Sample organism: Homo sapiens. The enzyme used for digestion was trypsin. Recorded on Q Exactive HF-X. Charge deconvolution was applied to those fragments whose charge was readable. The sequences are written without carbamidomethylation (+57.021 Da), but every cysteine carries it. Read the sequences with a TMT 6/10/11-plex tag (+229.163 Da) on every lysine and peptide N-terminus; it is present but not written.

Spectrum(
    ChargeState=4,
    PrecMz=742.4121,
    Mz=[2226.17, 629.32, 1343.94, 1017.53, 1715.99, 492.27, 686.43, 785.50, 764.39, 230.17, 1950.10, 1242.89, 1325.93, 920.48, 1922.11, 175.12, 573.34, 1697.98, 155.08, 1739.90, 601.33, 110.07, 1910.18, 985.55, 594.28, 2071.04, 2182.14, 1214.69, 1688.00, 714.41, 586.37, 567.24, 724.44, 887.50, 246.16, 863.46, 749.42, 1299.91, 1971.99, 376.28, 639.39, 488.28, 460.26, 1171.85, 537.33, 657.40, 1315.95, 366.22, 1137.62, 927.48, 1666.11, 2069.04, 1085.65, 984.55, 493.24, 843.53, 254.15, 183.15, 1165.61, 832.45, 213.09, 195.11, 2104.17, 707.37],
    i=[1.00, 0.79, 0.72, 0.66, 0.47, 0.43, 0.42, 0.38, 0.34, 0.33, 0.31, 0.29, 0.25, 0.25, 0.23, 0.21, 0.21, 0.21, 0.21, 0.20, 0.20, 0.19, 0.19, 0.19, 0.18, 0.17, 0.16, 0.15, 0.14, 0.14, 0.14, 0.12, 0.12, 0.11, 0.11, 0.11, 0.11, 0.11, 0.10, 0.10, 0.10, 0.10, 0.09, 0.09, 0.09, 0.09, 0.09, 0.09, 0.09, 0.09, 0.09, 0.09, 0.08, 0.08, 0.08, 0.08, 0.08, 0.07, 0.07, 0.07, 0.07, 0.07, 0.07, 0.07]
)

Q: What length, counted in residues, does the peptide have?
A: Number of residues: 27.

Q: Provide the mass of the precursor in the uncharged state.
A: Take the m/z, subtract 1.00728, multiply what remains by 4, and you get 2965.619 Da.

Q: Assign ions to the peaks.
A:
- y1 +R, 175.12
- y5, 493.24
- y6 +T, 594.28
- y7 +L, 707.37
- y8 +G, 764.39
- y9 +V, 863.46
- y10 +G, 920.48
- y11 +P, 1017.53
- y20, 1971.99
- y22 +PL, 2182.14
- b2 +TE, 460.26
- b3 +L, 573.34
- b4 +L, 686.43
- b5 +V, 785.50
- b14, 1715.99
- b16 +PH, 1950.10
- b18 +PG, 2104.17
- b14-H2O, 1697.98
- a14, 1688.00
- a16, 1922.11
- int PGV, 254.15
- imm. H, 110.07
- cleaved tag, 230.17

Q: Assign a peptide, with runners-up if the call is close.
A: TELLVPLPGPREPSPHPGVGLTSGSSR
How sure: 0.99
Close rivals: none in contention

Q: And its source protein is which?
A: Beta/gamma crystallin domain-containing protein 2 (CRYBG2, Q8N1P7), residues 141 to 167.

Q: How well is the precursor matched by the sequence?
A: The calculated m/z comes out at 742.4120, for an error of +0.2 ppm.